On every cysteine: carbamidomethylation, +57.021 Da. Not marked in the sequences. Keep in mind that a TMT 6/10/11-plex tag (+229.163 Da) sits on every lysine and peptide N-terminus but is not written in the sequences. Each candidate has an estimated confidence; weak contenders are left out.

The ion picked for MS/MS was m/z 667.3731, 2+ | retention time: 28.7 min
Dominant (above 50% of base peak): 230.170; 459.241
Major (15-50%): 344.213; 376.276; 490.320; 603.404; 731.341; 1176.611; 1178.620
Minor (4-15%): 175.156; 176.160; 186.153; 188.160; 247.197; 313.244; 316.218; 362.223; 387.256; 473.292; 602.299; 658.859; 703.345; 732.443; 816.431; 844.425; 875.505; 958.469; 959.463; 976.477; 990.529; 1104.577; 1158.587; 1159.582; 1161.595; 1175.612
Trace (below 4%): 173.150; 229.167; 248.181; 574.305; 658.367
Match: NDE(me)ELNK
Confidence: strong
Modified residues: methylation on E3
Chemical formula: C51[13C]8H98N12[15N]2O20
Precursor mass error: +1.9 ppm
Explained intensity: 72%
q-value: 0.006
Observed mass: 1332.732 Da
Identified fragments:
376.276  y1 +K
490.320  y2 +N
603.404  y3 +L
732.443  y4 +E
875.505  y5 +E(me)
990.529  y6 +D
344.213  b1 +N
459.241  b2 +D
602.299  b3 +E(me)
731.341  b4 +E
844.425  b5 +L
958.469  b6 +N
473.292  y2-NH3
316.218  a1
574.305  a3
703.345  a4
816.431  a5
658.367  precursor-H2O++
658.859  precursor-NH3++
230.170  tag ion

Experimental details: The biological material was derived from Mus musculus. Conditions of this sample: strain: C57BL/6 background; material: tibialis anterior muscle; health: mixed: healthy and Duchenne muscular dystrophy models; time: 80 weeks of age; multiplexed genotypes: wild type, mdx, mdx52 (3 mice each); fraction: IEF fraction 37. Proteolysis: trypsin. MS2 spectra: HCD, acquired on Q Exactive.